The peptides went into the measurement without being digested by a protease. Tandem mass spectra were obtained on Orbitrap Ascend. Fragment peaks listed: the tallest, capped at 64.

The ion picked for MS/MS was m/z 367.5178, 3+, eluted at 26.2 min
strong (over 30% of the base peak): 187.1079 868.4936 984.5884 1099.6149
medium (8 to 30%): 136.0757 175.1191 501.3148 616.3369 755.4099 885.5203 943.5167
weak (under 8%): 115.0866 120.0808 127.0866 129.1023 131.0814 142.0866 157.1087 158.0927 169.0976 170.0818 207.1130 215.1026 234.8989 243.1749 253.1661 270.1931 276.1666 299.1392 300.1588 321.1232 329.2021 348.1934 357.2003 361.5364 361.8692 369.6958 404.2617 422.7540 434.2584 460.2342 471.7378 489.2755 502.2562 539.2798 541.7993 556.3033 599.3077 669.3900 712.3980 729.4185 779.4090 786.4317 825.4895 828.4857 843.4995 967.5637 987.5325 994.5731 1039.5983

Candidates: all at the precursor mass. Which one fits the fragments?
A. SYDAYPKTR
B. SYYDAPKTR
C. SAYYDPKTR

C. Ion types: b and y; matched: 4 for A, 4 for B and 7 for C.

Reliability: 99%
Peak labels: 501.3148 -> y4 | 616.3369 -> y5 | 175.1191 -> y1 | 136.0757 -> immonium Y | 131.0814 -> a2 | 300.1588 -> y5-NH3²⁺ | 404.2617 -> y3 | 276.1666 -> y2 | 157.1087 -> y1-H2O | 158.0927 -> y1-NH3 | 779.4090 -> y6 | 471.7378 -> y7²⁺